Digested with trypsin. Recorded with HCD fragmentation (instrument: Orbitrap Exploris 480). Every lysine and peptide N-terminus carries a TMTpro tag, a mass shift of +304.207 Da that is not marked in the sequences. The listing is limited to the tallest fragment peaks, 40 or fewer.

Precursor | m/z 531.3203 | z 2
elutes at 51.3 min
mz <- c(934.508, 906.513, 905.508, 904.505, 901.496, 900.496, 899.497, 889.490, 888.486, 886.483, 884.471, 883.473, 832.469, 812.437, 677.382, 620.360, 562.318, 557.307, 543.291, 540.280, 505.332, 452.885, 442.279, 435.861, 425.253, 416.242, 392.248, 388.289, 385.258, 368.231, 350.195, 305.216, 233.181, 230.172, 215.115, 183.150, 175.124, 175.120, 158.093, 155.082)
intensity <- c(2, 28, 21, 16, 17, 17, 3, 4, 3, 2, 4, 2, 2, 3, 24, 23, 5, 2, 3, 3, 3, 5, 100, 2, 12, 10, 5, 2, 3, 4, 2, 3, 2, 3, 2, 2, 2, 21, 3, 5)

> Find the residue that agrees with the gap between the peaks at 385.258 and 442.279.
Observed 57.021, residue mass 57.021, matched to glycine (G).

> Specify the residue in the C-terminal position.
Arginine, i.e. R.

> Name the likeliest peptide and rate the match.
SIDGPIR
ID confidence: 98%

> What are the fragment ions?
175.120 is y1 +R | 385.258 is y3 +PI | 442.279 is y4 +G | 557.307 is y5 +D | 392.248 is b1 +S | 505.332 is b2 +I | 620.360 is b3 +D | 677.382 is b4 +G | 158.093 is y1-NH3 | 368.231 is y3-NH3 | 425.253 is y4-NH3 | 540.280 is y5-NH3 | 155.082 is int GP | 305.216 is intact tag

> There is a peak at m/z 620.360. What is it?
That peak, m/z 620.360, is b3: the first 3 residues (SID), charge 1+.

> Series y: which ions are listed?
y1, y3, y4 and y5.

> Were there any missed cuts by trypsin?
None present.